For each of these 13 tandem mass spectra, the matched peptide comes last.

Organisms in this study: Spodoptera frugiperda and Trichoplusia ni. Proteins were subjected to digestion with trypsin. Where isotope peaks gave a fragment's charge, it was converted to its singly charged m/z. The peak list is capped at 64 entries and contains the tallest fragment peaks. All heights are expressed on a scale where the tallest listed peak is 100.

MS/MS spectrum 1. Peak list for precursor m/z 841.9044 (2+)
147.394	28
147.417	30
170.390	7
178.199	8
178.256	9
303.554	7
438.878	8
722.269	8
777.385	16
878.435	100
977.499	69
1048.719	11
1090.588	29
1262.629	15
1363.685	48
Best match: ATM[Oxidation]TGDLVTSSQAAASR - fairly confident
Modifications: oxidation on M3; Precursor error: +0.1 ppm
Peaks accounted for:
ion	m/z
y8	777.385
y9	878.435
y10	977.499
y11	1090.588
y13	1262.629
y14	1363.685

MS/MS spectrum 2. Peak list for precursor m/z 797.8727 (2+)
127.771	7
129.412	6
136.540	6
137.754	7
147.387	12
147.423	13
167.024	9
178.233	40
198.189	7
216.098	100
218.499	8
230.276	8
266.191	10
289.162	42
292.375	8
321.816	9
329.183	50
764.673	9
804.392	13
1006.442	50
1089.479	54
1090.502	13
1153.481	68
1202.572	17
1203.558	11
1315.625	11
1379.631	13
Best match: SQLIM[Oxidation]SDSEALDNR - fairly confident
Modifications: oxidation on M5; Precursor error: +0.2 ppm
Peaks accounted for:
ion	m/z
y2	289.162
y7	804.392
y9	1006.442
y10	1153.481
b2	216.098
b3	329.183
y10-CH4SO	1089.479
y11-CH4SO	1202.572

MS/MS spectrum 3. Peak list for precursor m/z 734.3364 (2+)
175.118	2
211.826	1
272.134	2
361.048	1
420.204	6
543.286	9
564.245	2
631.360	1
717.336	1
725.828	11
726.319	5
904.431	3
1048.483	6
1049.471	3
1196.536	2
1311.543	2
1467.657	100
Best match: RDYEALQGDMNR - fairly confident
Modifications: none; Precursor error: +0.7 ppm
Peaks accounted for:
ion	m/z
y1	175.118
y3	420.204
y8	904.431
y10	1196.536
y11	1311.543
b2	272.134
b4	564.245
b9	1048.483
precursor-NH3++	725.828
precursor	1467.657

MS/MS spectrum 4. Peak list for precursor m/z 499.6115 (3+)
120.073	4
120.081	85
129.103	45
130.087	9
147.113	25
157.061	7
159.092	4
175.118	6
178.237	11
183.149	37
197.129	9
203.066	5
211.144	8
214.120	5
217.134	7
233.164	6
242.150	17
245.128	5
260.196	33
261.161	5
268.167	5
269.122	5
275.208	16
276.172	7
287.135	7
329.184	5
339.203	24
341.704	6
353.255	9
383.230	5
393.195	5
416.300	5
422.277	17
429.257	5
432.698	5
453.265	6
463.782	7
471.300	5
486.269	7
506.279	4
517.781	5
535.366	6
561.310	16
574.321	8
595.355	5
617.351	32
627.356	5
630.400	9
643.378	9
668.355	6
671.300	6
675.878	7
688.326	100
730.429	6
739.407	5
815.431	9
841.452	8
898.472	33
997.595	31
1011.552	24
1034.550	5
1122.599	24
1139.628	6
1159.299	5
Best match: FPIQLTDM[Oxidation]IFKK - confident
Modifications: oxidation on M8; Precursor error: +1.2 ppm
Peaks accounted for:
ion	m/z
y1	147.113
y2	275.208
y3	422.277
y4	535.366
y5++	341.704
y7	898.472
y8	1011.552
y8++	506.279
y9	1139.628
b2	245.128
b4	486.269
b7	815.431
y1-H2O	129.103
y1-NH3	130.087
y9-NH3	1122.599
y9-H2O++	561.310
a2	217.134
int. PIQ	339.203
Imm-F	120.081

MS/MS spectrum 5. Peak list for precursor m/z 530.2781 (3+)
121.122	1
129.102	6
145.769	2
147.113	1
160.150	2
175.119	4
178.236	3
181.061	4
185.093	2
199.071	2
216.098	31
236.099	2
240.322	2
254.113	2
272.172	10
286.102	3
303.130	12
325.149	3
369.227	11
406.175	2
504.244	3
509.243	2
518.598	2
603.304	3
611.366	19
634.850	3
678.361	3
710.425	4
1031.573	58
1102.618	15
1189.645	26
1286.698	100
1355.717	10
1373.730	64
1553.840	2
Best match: SQSPSAPSHVGGKPPR - confident
Modifications: none; Precursor error: +0.5 ppm
Peaks accounted for:
ion	m/z
y1	175.119
y2	272.172
y3	369.227
y6	611.366
y7	710.425
y10	1031.573
y11	1102.618
y12	1189.645
y13	1286.698
y14	1373.730
b2	216.098
b3	303.130
y13-H2O++	634.850
y14-H2O	1355.717
y14-H2O++	678.361
b2-NH3	199.071
b3-NH3	286.102
b11-H2O++	509.243
int. SP	185.093

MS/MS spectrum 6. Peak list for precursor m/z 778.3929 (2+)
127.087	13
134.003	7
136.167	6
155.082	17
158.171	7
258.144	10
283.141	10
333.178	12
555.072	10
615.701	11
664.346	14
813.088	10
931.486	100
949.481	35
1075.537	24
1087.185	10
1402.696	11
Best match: GPAGPTGSPGLTMVGEK - fairly confident
Modifications: none; Precursor error: +0.0 ppm
Peaks accounted for:
ion	m/z
y3	333.178
y6	664.346
y9	931.486
y11	1075.537
b2	155.082
b4	283.141
y2-H2O	258.144
a2	127.087

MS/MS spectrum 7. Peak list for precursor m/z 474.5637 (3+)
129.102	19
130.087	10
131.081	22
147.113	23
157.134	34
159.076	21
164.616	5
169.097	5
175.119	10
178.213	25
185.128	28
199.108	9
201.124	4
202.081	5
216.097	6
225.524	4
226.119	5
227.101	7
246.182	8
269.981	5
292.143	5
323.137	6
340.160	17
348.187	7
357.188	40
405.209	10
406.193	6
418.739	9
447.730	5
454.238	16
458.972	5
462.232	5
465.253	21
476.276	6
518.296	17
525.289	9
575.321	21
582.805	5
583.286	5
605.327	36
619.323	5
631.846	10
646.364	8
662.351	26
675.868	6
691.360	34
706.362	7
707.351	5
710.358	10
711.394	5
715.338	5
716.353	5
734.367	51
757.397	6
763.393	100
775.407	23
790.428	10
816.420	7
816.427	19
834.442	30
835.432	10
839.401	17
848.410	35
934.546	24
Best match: KNNPEEGM[Oxidation]M[Oxidation]LVK - confident
Modifications: oxidation on M8 and oxidation on M9; Precursor error: +0.2 ppm
Peaks accounted for:
ion	m/z
y1	147.113
y2	246.182
y6	710.358
y7	839.401
b3	357.188
b4	454.238
b5	583.286
b5++	292.143
y1-H2O	129.102
y1-NH3	130.087
y6-CH4SO	646.364
y7-CH4SO	775.407
b2-NH3	226.119
b3-NH3	340.160

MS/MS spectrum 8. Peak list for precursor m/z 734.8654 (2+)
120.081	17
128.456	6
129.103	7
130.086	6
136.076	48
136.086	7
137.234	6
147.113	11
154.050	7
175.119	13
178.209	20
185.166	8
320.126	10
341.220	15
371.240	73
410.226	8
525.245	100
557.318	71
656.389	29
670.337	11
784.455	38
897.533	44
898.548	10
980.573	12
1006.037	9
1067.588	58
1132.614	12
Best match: SSYSM[Oxidation]LQVWPVR - confident
Modifications: oxidation on M5; Precursor error: -1.2 ppm
Peaks accounted for:
ion	m/z
y1	175.119
y3	371.240
y4	557.318
y5	656.389
y6	784.455
y7	897.533
y8-CH4SO	980.573
b3-H2O	320.126
int. LQV	341.220
Imm-Y	136.076

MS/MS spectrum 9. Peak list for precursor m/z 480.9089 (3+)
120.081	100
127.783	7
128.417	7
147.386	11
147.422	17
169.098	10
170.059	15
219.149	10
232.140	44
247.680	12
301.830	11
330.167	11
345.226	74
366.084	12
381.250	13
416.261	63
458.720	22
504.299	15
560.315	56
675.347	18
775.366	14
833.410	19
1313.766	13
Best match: VFFDVSADGSALGR - fairly confident
Modifications: none; Precursor error: +0.3 ppm
Peaks accounted for:
ion	m/z
y2	232.140
y3	345.226
y4	416.261
y6	560.315
y7	675.347
y9	833.410
a2	219.149
Imm-F	120.081

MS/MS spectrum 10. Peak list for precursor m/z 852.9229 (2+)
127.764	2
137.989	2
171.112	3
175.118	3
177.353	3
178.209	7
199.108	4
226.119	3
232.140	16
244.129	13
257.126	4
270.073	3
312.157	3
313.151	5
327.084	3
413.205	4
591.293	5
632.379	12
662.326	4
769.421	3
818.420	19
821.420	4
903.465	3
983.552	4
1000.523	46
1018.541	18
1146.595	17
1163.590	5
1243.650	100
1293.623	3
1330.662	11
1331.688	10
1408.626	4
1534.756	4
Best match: SGVMSPGASLSGMSPLAR - fairly confident
Modifications: none; Precursor error: -1.3 ppm
Peaks accounted for:
ion	m/z
y1	175.118
y8	818.420
y10	1018.541
y12	1146.595
y13	1243.650
b3	244.129
y10-H2O	1000.523
b3-H2O	226.119
int. SPGA	313.151

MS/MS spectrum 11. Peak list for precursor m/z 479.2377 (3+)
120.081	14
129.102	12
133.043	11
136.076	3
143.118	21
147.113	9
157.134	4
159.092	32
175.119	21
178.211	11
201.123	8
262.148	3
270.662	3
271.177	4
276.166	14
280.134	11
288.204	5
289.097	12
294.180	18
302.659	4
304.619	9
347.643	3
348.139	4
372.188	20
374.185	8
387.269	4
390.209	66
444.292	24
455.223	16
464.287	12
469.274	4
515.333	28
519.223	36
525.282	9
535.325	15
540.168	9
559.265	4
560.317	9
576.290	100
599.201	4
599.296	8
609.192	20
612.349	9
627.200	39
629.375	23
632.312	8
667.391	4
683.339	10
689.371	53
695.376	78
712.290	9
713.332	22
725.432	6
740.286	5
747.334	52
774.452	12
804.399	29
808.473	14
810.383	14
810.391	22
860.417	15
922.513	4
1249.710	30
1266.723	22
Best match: KQDM[Oxidation]IDLWNTR - confident
Modifications: oxidation on M4; Precursor error: -0.9 ppm
Peaks accounted for:
ion	m/z
y1	175.119
y2	276.166
y3	390.209
y4	576.290
y5	689.371
y6	804.399
b3	372.188
b4	519.223
b5	632.312
b6	747.334
b7	860.417
y4-NH3	559.265
y4-NH3++	280.134
b2-H2O++	120.081
b4-CH4SO	455.223
b6-CH4SO	683.339
Imm-W	159.092

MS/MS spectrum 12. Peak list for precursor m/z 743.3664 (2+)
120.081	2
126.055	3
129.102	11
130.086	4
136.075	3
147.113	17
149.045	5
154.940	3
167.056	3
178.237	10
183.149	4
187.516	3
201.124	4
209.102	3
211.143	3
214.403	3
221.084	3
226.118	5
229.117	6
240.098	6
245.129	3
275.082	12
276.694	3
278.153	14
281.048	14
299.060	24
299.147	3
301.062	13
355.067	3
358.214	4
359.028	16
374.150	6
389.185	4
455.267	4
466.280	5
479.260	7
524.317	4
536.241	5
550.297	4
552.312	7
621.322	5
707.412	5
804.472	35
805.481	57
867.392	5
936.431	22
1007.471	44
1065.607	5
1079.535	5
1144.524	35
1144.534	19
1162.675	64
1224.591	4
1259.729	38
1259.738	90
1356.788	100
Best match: DLIHAADTIEEMK - confident
Modifications: none; Precursor error: +0.1 ppm
Peaks accounted for:
ion	m/z
y1	147.113
y2	278.153
y4	536.241
y8	936.431
y9	1007.471
y10	1144.534
b2	229.117
b4	479.260
b5	550.297
b10	1079.535
y1-H2O	129.102
y1-NH3	130.086
y3-H2O	389.185
a2	201.124

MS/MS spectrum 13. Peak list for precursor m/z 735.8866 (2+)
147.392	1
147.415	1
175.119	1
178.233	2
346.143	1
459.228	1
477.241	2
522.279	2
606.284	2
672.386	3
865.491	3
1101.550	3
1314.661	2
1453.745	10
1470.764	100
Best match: RNVPLLGDENSTR - fairly confident
Modifications: none; Precursor error: -0.0 ppm
Peaks accounted for:
ion	m/z
y1	175.119
y4	477.241
y5	606.284
y10	1101.550
y12	1314.661
b8	865.491
y4-H2O	459.228
precursor	1470.764